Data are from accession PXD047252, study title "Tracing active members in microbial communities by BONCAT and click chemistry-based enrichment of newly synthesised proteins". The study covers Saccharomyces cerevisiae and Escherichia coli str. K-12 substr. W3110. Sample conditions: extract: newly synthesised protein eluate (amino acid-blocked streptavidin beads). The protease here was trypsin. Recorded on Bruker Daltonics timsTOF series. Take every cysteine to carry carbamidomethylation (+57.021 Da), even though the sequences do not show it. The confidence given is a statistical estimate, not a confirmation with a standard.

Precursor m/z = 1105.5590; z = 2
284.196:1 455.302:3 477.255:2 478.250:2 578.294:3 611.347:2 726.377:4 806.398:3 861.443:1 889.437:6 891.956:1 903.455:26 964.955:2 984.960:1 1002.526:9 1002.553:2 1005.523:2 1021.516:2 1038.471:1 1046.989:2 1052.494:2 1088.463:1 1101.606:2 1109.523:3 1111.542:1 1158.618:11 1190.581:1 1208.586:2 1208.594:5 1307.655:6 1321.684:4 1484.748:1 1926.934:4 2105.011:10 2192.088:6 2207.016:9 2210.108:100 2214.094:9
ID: VALAGAQDYYGVVPDLTCLGK (0.99)
Chemical formula: C99H156N24O31S
Calculated mass: 2209.1089 Da
Precursor error: -2.5 ppm
Intensity explained: 78%
From protein: Glutamate-1-semialdehyde 2,1-aminomutase (hemL, P23893)
Organism: Escherichia coli
Order not shown by the fragments: V1-L3, A4-Q7, D15-L16, C18-K21
Matched peaks: b3+ at 284.20; y4+ at 477.26; y5+ at 578.29; b7+ at 611.35; b8+ at 726.38; y7+ at 806.40; a9+ at 861.44; b9+ at 889.44; y8+ at 903.46; y9+ at 1002.53; b10+ at 1052.49; y10+ at 1101.61; b11+ at 1109.52; y11+ at 1158.62; b12-H2O+ at 1190.58; b12+ at 1208.59; b13+ at 1307.66; y12+ at 1321.68; y13+ at 1484.75; y18+ at 1926.93; precursor+ at 2210.11